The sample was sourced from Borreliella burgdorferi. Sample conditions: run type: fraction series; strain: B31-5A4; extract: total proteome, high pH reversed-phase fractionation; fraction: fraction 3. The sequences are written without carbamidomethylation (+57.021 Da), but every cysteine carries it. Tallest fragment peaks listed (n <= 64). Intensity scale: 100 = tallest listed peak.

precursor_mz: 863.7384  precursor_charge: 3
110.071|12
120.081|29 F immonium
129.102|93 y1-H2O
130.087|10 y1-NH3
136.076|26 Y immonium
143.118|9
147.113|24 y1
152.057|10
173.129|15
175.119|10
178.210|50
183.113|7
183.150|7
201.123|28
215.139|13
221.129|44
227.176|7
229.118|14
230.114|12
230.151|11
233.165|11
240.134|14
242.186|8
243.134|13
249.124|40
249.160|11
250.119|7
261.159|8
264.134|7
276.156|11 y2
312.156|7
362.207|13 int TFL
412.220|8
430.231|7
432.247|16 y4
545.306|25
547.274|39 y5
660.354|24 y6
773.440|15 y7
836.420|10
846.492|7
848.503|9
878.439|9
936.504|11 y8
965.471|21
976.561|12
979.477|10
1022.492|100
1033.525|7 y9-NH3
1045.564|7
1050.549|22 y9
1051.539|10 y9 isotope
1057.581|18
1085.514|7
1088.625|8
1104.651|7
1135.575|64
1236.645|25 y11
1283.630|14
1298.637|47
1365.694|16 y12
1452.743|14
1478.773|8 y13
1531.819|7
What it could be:
1) [Acetyl]-E[Glu->pyro-Glu]NNS[Phospho]DAKTFLESVNYIIDGVEK (prob. 0.50)
2) [Acetyl]-E[Glu->pyro-Glu]NNSDAKT[Phospho]FLESVNYIIDGVEK (prob. 0.40)
The site of the modification is ambiguous.
Precursor neutral mass: 2588.193 Da